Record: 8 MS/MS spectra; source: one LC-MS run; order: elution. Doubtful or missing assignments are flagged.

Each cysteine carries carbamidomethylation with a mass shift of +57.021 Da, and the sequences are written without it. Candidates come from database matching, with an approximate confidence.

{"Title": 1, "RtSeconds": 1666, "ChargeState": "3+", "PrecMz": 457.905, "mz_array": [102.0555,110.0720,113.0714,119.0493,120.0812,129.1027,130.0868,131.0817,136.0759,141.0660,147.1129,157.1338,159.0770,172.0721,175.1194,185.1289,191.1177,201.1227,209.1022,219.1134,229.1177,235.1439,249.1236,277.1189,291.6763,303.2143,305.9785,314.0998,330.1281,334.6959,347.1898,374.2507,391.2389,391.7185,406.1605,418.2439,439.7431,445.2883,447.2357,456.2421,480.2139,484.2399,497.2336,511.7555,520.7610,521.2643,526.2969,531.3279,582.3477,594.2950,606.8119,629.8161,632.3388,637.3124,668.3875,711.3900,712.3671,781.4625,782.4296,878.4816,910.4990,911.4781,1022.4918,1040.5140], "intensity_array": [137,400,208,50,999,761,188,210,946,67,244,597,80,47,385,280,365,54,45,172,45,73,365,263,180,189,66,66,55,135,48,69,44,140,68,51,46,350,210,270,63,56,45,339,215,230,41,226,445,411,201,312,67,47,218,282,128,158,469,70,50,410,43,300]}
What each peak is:
- 147.1129: y1 +K
- 303.2143: y2 +R
- 418.2439: y3 +D
- 531.3279: y4 +L
- 668.3875: y5 +H
- 334.6959: y5^2+
- 781.4625: y6 +L
- 391.2389: y6^2+
- 910.4990: y7 +E
- 606.8119: y10^2+ +GNM
- 159.0770: b2 +GT
- 129.1027: y1-H2O
- 130.0868: y1-NH3
- 141.0660: b2-H2O
- 131.0817: a2
- 102.0555: imm(E)
- 110.0720: imm(H)
Match: GTGNMELHLDRK with an M+1 precursor [probable]
Calculated monoisotopic mass: 1369.6772 Da
Cleavages seen: 8 of 11
Protein's organism: Clostridioides difficile
Measured neutral mass: 1370.693 Da (M+1 peak)

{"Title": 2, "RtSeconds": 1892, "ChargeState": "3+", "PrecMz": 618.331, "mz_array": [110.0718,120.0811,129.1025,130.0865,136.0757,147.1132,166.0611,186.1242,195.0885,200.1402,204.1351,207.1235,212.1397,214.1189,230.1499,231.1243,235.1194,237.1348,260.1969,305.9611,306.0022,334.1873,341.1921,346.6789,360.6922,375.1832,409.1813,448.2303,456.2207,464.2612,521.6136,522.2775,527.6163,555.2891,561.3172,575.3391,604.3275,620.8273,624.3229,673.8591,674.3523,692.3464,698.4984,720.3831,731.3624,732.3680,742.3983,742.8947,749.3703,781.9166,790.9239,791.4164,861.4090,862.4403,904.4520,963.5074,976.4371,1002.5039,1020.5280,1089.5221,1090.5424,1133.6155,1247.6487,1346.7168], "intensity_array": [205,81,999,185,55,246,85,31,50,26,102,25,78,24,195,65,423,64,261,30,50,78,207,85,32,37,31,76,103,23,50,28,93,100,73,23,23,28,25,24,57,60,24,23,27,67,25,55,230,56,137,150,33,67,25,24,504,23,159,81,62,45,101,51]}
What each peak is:
- 147.1132: y1 +K
- 204.1351: y2 +G
- 341.1921: y3 +H
- 456.2207: y4 +D
- 555.2891: y5 +V
- 692.3464: y6 +H
- 346.6789: y6^2+
- 749.3703: y7 +G
- 375.1832: y7^2+
- 862.4403: y8 +I
- 963.5074: y9 +T
- 1020.5280: y10 +G
- 1133.6155: y11 +I
- 1247.6487: y12 +N
- 624.3229: y12^2+
- 1346.7168: y13 +V
- 673.8591: y13^2+
- 742.3983: y14^2+ +H
- 790.9239: y15^2+ +P
- 527.6163: y15^3+
- 720.3831: b6
- 360.6922: b6^2+
- 129.1025: y1-H2O
- 130.0865: y1-NH3
- 186.1242: y2-H2O
- 731.3624: y7-H2O
- 1002.5039: y10-H2O
- 781.9166: y15-H2O^2+
- 334.1873: internal PHV
- 409.1813: internal GHVD
- 448.2303: internal PHVN
- 464.2612: internal HVNI
- 561.3172: internal PHVNI
- 110.0718: imm(H)
Match: [Carbamyl]-TKPHVNIGTIGHVDHGK [possible]; alternatively TK[Carbamyl]PHVNIGTIGHVDHGK [unlikely]
Measured neutral mass: 1851.971 Da

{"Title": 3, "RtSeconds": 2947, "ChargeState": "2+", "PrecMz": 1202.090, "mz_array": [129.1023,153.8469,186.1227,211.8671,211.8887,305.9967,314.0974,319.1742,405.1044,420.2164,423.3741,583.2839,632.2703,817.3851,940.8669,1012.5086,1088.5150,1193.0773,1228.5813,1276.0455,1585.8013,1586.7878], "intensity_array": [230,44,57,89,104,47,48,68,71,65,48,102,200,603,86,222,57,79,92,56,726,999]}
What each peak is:
- 319.1742: y3 +GSR
- 420.2164: y4 +T
- 583.2839: y5 +Y
- 1012.5086: y9
- 1228.5813: y11 +TD
- 1585.8013: y14 +PFL
- 632.2703: b5
- 817.3851: b7 +GK
- 1193.0773: parent-NH3^2+
- 186.1227: internal GK
- 405.1044: internal DCE
Match: VKDCEGKPFLTDTNTLYTGSR with an M+1 precursor [probable]
Calculated monoisotopic mass: 2401.1584 Da
Cleavages seen: 7 of 20
Protein's organism: Clostridioides difficile
Measured neutral mass: 2402.165 Da (M+1 peak)

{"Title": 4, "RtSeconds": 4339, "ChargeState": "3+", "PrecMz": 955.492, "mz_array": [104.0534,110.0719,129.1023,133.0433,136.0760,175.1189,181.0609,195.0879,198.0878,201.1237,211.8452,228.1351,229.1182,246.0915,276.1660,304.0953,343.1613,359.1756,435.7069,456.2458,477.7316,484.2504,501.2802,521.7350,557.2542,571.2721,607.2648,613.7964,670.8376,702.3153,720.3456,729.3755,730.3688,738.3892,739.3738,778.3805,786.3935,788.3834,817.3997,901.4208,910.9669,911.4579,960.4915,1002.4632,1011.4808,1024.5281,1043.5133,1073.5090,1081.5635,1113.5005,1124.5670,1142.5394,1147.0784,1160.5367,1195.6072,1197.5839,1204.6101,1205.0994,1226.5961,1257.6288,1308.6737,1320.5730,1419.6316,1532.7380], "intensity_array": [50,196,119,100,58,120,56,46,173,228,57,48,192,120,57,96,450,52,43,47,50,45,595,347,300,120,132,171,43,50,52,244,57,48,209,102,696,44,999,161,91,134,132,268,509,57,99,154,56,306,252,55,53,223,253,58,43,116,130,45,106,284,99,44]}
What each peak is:
- 175.1189: y1 +R
- 607.2648: y6
- 720.3456: y7 +I
- 817.3997: y8 +P
- 477.7316: y9^2+ +H
- 1011.4808: y10 +G
- 1124.5670: y11 +I
- 1195.6072: y12 +A
- 1308.6737: y13 +I
- 910.9669: y19^2+
- 960.4915: y20^2+ +V
- 1024.5281: y21^2+ +K
- 1081.5635: y22^2+ +N
- 1147.0784: y23^2+ +M
- 1204.6101: y24^2+ +D
- 229.1182: b2 +DL
- 343.1613: b3 +N
- 456.2458: b4 +I
- 571.2721: b5 +D
- 702.3153: b6 +M
- 1043.5133: b9 +NKV
- 778.3805: b15^2+
- 738.3892: y16-H2O^2+
- 201.1237: a2
- 195.0879: internal GH
- 228.1351: internal LN
- 246.0915: internal MN
- 104.0534: imm(M)
- 110.0719: imm(H)
- 133.0433: imm(C(cam))
Match: DLNIDMNKVNVNGGAIAIGHPIGCSGAR with an M+1 precursor [probable]
Calculated monoisotopic mass: 2862.4229 Da
Cleavages seen: 17 of 27
Protein's organism: Clostridioides difficile
Measured neutral mass: 2863.454 Da (M+1 peak)

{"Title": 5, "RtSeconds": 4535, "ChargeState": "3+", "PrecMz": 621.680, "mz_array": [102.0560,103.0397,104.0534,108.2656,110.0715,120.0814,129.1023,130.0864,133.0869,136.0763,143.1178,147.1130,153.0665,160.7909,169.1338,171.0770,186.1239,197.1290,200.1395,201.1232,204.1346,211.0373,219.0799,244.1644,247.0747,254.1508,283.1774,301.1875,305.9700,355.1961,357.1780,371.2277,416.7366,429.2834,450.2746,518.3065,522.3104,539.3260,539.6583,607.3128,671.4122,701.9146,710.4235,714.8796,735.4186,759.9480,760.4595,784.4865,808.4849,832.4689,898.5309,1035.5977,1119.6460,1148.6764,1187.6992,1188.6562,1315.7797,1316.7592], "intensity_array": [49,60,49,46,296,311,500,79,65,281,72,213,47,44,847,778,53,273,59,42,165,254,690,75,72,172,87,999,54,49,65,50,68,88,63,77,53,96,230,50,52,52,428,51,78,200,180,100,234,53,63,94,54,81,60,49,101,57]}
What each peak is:
- 147.1130: y1 +K
- 204.1346: y2 +G
- 301.1875: y3 +P
- 429.2834: y4 +K
- 671.4122: y6 +EL
- 784.4865: y7 +I
- 898.5309: y8 +N
- 1035.5977: y9 +H
- 518.3065: y9^2+
- 1148.6764: y10 +I
- 710.4235: y13^2+ +GTI
- 759.9480: y14^2+ +V
- 808.4849: y15^2+ +P
- 539.3260: y15^3+
- 247.0747: b2 +DM
- 129.1023: y1-H2O
- 130.0864: y1-NH3
- 186.1239: y2-H2O
- 283.1774: y3-H2O
- 701.9146: y13-NH3^2+
- 219.0799: a2
- 169.1338: internal PV-CO
- 197.1290: internal PV
- 254.1508: internal PVG
- 355.1961: internal PVGT
- 357.1780: internal NIE
- 371.2277: internal ELK
- 102.0560: imm(E)
- 104.0534: imm(M)
- 110.0715: imm(H)
- 539.6583: y15^3+ isotope
Match: DMPVGTIIHNIELKPGK with an M+1 precursor [confident]
Calculated monoisotopic mass: 1861.0132 Da
Cleavages seen: 12 of 16
Protein's organism: Clostridioides difficile
Measured neutral mass: 1862.018 Da (M+1 peak)

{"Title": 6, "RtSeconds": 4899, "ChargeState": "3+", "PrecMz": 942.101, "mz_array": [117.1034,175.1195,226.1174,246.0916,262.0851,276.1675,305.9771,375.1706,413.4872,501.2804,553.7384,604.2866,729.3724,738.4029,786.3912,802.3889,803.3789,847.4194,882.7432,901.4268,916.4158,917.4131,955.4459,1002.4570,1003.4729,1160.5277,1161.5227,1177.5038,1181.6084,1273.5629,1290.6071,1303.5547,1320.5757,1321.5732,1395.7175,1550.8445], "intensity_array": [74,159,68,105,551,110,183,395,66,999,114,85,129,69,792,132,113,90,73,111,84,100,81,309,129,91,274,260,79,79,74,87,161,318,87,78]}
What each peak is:
- 175.1195: y1 +R
- 276.1675: y2 +T
- 501.2804: y4 +PQ
- 729.3724: y6 +PM
- 786.3912: y7 +G
- 901.4268: y8 +D
- 1002.4570: y9 +T
- 1160.5277: y11 +SA
- 1320.5757: y12 +C
- 262.0851: b2 +NM[Oxidation]
- 375.1706: b3 +I
- 604.2866: b6 +TGA
- 803.3789: b8 +AQ
- 1177.5038: b12
- 1290.6071: b13 +I
- 1303.5547: y12-NH3
- 916.4158: b9-H2O
- 1273.5629: b13-NH3
- 226.1174: internal PQ
- 917.4131: b9-H2O isotope
- 1161.5227: y11 isotope
- 1321.5732: y12 isotope
Match: NM[Oxidation]ITGAAQMDGAILVCSATDGPMPQTR with an M+2 precursor [confident]
Calculated monoisotopic mass: 2821.2867 Da
Cleavages seen: 15 of 26
Protein's organism: Clostridioides difficile
Measured neutral mass: 2823.281 Da (M+2 peak)

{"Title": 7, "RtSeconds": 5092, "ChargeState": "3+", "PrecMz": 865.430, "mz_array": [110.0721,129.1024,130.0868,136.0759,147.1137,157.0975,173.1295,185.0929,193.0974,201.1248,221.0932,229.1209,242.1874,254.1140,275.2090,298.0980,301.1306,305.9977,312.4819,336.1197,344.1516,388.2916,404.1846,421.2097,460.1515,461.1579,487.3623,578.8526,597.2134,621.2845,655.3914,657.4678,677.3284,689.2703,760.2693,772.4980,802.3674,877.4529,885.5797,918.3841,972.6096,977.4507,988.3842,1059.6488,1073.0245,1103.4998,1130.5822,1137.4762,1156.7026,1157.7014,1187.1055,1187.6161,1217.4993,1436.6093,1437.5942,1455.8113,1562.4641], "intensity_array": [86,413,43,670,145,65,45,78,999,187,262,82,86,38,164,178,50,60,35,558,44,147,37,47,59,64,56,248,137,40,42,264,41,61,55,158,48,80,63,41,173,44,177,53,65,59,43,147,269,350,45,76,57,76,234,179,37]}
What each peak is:
- 147.1137: y1 +K
- 275.2090: y2 +K
- 388.2916: y3 +I
- 487.3623: y4 +V
- 657.4678: y6 +GL
- 772.4980: y7 +D
- 885.5797: y8 +L
- 972.6096: y9 +S
- 1059.6488: y10 +S
- 1156.7026: y11 +P
- 578.8526: y11^2+
- 1455.8113: y14 +PSD
- 221.0932: b2 +GY
- 336.1197: b3 +D
- 977.4507: b8
- 1137.4762: b9 +C
- 129.1024: y1-H2O
- 130.0868: y1-NH3
- 193.0974: a2
- 157.0975: internal PS-CO
- 173.1295: internal SL-CO
- 185.0929: internal PS
- 201.1248: internal SL
- 229.1209: internal DI
- 242.1874: internal IK
- 298.0980: internal HC
- 301.1306: internal YH
- 460.1515: internal CPSD
- 110.0721: imm(H)
- 136.0759: imm(Y)
- 1157.7014: y11 isotope
Match: GYDIDLYHCPSDPSSLDGLVIKK with an M+2 precursor [confident]
Calculated monoisotopic mass: 2591.2578 Da
Cleavages seen: 14 of 22
Protein's organism: Clostridioides difficile
Measured neutral mass: 2593.268 Da (M+2 peak)

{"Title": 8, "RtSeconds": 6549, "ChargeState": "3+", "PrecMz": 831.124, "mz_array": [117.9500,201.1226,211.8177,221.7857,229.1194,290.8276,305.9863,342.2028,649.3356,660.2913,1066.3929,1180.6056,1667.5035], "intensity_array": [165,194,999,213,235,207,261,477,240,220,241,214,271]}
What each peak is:
- 649.3356: y6
- 229.1194: b2 +DL
- 342.2028: b3 +L
- 201.1226: a2
Match: DLLLLDVTPLSLGIETM[Oxidation]GNVMTK with an M+2 precursor [possible]
Measured neutral mass: 2490.350 Da (M+2 peak)

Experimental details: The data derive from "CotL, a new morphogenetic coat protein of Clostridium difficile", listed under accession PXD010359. Organism: Clostridioides difficile 630. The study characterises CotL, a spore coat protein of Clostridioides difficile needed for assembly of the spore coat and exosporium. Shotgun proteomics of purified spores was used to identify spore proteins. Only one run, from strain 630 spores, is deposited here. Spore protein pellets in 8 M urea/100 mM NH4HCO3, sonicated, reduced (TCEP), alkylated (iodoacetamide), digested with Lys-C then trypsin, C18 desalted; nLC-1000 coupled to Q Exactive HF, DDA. Digest: trypsin. Fragmentation by HCD; spectra measured on Q Exactive HF.